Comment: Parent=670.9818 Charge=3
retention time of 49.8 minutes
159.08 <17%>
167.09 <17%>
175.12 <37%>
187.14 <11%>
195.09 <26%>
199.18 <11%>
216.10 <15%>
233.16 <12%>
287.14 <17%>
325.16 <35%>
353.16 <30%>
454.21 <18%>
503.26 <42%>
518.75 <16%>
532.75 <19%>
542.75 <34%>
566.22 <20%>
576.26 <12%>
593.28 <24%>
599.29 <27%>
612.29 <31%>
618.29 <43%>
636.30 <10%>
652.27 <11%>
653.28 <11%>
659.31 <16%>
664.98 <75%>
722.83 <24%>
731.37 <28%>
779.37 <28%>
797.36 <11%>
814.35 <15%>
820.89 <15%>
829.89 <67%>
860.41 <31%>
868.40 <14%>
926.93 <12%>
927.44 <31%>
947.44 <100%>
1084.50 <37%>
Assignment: SAGHTLSC[+57.0215]IHSELDQAER [50%]; alternatively SAGHTISC[+57.0215]IHSELDQAER [50%]
Ions assigned, taking the likeliest candidate: b2 159.08 | int(GH-CO) 167.09 | y1 175.12 | int(GH) 195.09 | b3 216.10 | y2-NH3 287.14 | a4 325.16 | b4 353.16 | b5 454.21 | y4 503.26 | b10++ 532.75 | y9++ 542.75 | b11++ 576.26 | y15+++ 599.29 | y5 618.29 | b7-H2O 636.30 | prec-H2O+++ 664.98 | y12++ 722.83 | y6 731.37 | y13++ 779.37 | b8 814.35 | y14-H2O++ 820.89 | y14++ 829.89 | y7 860.41 | y16++ 926.93 | b9 927.44 | y8 947.44 | y9 1084.50

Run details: Taxonomy: Giardia lamblia ATCC 50803. Proteomic comparison of two UV-mutagenesis-derived, in vitro selected metronidazole-resistant Giardia intestinalis lines (M1, M2) and a spontaneous sensitive revertant (M1NR) with their parental line WB-C6, to find changes underlying metronidazole resistance. Four replicates per line were grown without metronidazole; M1 was also grown with 20 µM metronidazole. The sample: material: trophozoite cells; medium: TYI-S-33; strain: WB-C6; genotype: parental, metronidazole sensitive. Digestion: trypsin. The fragmentation method was HCD, and the measurements were made on Q Exactive Plus.